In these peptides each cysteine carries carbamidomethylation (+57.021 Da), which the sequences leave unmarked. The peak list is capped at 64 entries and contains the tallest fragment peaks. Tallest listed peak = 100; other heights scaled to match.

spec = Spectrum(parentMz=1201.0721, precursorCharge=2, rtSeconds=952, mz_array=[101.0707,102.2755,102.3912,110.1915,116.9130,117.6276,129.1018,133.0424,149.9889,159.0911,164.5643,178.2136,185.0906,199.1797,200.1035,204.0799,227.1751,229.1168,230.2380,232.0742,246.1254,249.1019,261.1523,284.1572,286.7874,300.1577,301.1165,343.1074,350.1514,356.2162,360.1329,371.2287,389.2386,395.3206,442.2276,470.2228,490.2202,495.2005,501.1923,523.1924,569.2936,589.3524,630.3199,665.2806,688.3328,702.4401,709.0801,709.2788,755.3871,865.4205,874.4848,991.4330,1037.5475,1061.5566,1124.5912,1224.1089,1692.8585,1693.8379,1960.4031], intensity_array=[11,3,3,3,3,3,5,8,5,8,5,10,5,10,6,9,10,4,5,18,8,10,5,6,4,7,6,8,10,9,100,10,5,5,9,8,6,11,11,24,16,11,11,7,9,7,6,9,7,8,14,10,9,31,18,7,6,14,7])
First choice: CAQYWPSDGLVSYGDITVELK, 0.99
Mods: only the fixed ones
Monoisotopic mass: 2400.1308 Da
Explained intensity: 56%
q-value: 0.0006
Order taken from the database: C1-A2, P6-V11, G14-D15, T17-V18, E19-K21
Fragment matches: 389.2386 -> y3 | 589.3524 -> y5 | 702.4401 -> y6 | 874.4848 -> y8 | 1037.5475 -> y9 | 1124.5912 -> y10 | 1692.8585 -> y16 | 232.0742 -> b2 | 360.1329 -> b3 | 523.1924 -> b4 | 709.2788 -> b5 | 129.1018 -> y1-H2O | 371.2287 -> y3-H2O | 343.1074 -> b3-NH3 | 133.0424 -> a1 | 204.0799 -> a2 | 495.2005 -> a4 | 185.0906 -> int(PS) | 200.1035 -> int(AQ) | 229.1168 -> int(DI) | 350.1514 -> int(YW) | 470.2228 -> int(PSDGL) | 569.2936 -> int(PSDGLV) | 101.0707 -> Q immonium | 159.0911 -> W immonium

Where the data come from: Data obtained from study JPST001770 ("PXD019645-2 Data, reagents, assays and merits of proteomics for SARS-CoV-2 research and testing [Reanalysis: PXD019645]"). Digest: trypsin. Spectra were acquired on Orbitrap Fusion Lumos.